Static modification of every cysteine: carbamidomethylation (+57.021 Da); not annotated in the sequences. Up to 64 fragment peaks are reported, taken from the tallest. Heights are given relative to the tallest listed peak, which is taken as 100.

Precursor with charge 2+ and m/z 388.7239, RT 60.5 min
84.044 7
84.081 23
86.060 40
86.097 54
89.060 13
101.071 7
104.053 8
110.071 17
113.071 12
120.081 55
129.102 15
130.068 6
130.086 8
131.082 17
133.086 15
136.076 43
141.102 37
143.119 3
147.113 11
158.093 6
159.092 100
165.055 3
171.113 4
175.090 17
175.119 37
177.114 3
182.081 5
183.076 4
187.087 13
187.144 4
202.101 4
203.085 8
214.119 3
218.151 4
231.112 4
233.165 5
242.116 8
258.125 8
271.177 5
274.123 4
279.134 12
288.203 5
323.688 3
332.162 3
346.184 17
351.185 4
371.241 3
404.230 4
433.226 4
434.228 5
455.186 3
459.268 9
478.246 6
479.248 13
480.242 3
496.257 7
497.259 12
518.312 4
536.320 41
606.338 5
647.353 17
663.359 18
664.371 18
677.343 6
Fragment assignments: y1 +R (175.119); y4 +GGG (346.184); y5 +I (459.268); y6 +F (606.338); y7 +G (663.359); b2 +IG (171.113); y1-NH3 (158.093); a2 (143.119); L/I immonium (86.097); F immonium (120.081)
Assignment: IGFIGGGR 0.98
Modifications: none
Theoretical neutral mass: 775.4341 Da
Precursor mass error: -1.1 ppm
Explained intensity: 24%
Cleavages seen: 5 of 7
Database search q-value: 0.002
Precursor neutral mass: 775.433 Da

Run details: Material from Bombyx mori was analysed. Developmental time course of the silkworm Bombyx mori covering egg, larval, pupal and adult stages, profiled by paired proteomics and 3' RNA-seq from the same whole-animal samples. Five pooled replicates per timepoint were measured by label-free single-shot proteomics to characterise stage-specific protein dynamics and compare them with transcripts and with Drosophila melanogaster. Conditions of this sample: material: whole animal; time: egg, freshly laid (white); stage: egg. Proteolytic enzyme: trypsin. Instrument: Orbitrap Exploris 480, HCD.